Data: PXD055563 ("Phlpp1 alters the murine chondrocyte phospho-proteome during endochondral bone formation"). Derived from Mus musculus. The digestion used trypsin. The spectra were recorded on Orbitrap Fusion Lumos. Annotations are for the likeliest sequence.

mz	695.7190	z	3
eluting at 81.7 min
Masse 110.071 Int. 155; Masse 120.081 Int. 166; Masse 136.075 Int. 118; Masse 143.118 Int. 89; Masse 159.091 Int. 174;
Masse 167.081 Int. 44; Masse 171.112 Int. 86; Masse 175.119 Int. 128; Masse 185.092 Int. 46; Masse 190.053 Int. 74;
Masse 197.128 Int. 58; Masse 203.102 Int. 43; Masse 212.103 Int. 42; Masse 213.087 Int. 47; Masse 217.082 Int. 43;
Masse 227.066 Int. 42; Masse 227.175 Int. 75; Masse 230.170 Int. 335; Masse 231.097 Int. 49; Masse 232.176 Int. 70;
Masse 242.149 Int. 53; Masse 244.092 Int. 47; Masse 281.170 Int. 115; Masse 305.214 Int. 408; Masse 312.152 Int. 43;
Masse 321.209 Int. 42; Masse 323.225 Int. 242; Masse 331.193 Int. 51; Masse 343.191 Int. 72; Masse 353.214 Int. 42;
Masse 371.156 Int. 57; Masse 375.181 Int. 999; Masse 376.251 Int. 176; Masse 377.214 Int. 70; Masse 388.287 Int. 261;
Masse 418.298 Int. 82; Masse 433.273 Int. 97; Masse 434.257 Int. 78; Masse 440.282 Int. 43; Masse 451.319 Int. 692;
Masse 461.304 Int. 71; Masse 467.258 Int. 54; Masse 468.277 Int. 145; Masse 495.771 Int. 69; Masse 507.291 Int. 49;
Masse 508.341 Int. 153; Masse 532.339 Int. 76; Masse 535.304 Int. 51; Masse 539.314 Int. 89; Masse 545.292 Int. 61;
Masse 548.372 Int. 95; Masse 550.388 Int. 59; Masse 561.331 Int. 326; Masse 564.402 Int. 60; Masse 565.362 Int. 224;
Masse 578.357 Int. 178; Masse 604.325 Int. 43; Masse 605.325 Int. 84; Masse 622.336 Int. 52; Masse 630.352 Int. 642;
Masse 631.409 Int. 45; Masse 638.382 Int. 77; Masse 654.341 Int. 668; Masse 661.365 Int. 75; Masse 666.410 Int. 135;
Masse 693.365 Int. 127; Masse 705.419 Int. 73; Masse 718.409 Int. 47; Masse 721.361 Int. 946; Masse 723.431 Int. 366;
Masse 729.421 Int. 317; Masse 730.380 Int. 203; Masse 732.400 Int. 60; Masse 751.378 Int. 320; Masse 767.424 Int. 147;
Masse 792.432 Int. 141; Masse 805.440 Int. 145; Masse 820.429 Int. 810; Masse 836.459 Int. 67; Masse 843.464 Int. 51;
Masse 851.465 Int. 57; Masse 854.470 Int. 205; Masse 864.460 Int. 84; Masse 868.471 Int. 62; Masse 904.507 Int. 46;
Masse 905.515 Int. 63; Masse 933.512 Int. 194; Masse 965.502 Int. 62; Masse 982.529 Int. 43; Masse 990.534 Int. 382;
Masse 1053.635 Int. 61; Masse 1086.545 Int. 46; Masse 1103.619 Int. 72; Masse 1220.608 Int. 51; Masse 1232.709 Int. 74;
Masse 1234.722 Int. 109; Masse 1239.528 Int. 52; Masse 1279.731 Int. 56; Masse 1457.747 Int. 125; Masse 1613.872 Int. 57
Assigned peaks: intact tag (305.214); y4-18^2 (353.214); b1 (376.251); b2 (433.273); y1 (451.319); b3 (561.331); y2 (565.362); y3 (666.410); a4 (693.365); y4-18 (705.419); b4 (721.361); y4 (723.431); a5 (792.432); b5 (820.429); y5-18 (836.459); y5 (854.470); a6 (905.515); b6 (933.512); y6-17 (965.502); y6 (982.529); b7 (990.534); b8 (1103.619)
Top hit: (tmtpro)-AGQC(cam)VIGLQMGTNK(tmtpro)
P(correct): 0.99
Not ruled out: none
Precursor error: -0.8 ppm
Intensity explained: 38%
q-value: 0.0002
Source protein: Calponin-2 (Cnn2, Q08093)
Measured neutral mass: 2084.135 Da
Residues the ladder does not order: none